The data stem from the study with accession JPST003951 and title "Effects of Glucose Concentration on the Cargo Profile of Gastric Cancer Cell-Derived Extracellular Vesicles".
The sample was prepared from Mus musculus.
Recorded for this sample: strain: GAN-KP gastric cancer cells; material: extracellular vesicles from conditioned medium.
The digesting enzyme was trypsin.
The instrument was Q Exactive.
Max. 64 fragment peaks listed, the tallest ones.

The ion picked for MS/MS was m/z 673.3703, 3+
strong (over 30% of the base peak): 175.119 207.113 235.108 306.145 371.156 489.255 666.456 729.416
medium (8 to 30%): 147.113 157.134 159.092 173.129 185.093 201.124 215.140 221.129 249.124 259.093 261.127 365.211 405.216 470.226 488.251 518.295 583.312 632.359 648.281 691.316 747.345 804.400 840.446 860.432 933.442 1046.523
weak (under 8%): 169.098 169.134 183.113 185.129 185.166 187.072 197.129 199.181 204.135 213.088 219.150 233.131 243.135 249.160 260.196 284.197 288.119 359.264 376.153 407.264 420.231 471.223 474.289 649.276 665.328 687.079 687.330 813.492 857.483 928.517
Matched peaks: 147.113 [y1 +K], 260.196 [y2 +L], 359.264 [y3 +V], 474.289 [y4 +D], 632.359 [y6 +SA], 729.416 [y7 +P], 365.211 [y7(2+)], 857.483 [y8 +Q], 928.517 [y9 +A], 235.108 [b2 +AY], 306.145 [b3 +A], 405.216 [b4 +V], 518.295 [b5 +I], 840.446 [y8-NH3], 420.231 [y8-H2O(2+)], 207.113 [a2], 185.093 [internal-PS], 187.072 [internal-GE], 197.129 [internal-LT-H2O], 215.140 [internal-LT], 284.197 [internal-AVI], 288.119 [internal-TGE], 371.156 [internal-PSAD], 470.226 [internal-PSADV], 583.312 [internal-PSADVL]
Peptide call: AYAVILTTGEAAQPSADVLK
Chance of being right: 0.99
Mods: none
Matched intensity: 52%
Protein match: Receptor-type tyrosine-protein phosphatase eta (Ptprj, Q64455)
Residues whose order the peaks leave open: A1-Y2, L6-A11, S15-A16